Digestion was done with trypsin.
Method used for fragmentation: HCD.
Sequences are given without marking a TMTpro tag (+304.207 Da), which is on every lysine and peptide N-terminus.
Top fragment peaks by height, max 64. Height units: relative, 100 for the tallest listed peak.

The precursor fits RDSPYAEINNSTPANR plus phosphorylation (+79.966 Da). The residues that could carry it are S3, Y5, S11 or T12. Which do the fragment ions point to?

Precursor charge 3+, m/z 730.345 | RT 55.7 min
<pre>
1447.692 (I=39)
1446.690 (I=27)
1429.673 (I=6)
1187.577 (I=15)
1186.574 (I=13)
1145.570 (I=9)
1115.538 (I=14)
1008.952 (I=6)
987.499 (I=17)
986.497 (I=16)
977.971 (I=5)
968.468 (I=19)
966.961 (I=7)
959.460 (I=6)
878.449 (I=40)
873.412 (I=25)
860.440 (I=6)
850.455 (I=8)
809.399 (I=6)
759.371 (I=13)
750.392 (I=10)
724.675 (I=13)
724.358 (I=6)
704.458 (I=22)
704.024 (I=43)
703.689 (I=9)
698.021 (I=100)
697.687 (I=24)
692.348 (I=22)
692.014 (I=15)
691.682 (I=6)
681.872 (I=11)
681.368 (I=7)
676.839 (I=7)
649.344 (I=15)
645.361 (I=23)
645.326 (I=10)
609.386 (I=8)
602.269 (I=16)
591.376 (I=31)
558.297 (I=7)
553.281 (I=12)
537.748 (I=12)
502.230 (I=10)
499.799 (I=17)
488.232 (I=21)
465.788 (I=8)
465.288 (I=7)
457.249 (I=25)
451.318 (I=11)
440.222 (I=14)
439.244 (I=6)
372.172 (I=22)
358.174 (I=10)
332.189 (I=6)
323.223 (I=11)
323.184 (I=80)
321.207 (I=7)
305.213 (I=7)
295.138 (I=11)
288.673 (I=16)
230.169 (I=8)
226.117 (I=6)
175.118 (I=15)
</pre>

Compatible with b3(2+) at 372.172 and y13 at 1446.690: S3. Not compatible: Y5. For b3(2+) at 372.172, y8 at 873.412 and y13 at 1446.690, S3 gives a match and placement on S11 gives none. With the modification on S3 there is a fit to b3(2+) at 372.172, y8 at 873.412 and y13 at 1446.690; with it on T12 there is not. RDS[Phospho]PYAEINNSTPANR, modified at S3.

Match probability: 99%
Fragment annotation: 175.118 is y1, 288.673 is b2(2+), 305.213 is whole tag, 323.184 is b3-H3PO4(2+), 372.172 is b3(2+), 440.222 is y4-NH3, 457.249 is y4, 502.230 is b5(2+), 537.748 is b6(2+), 553.281 is b7-H3PO4(2+), 558.297 is y5, 602.269 is b7(2+), 645.326 is y6, 645.361 is b3-H3PO4, 697.687 is prec-H3PO4(3+), 724.675 is prec-NH3(3+), 759.371 is y7, 873.412 is y8, 986.497 is y9, 987.499 is y9 13C, 1115.538 is y10, 1186.574 is y11, 1187.577 is y11 13C, 1429.673 is y13-NH3, 1446.690 is y13, 1447.692 is y13 13C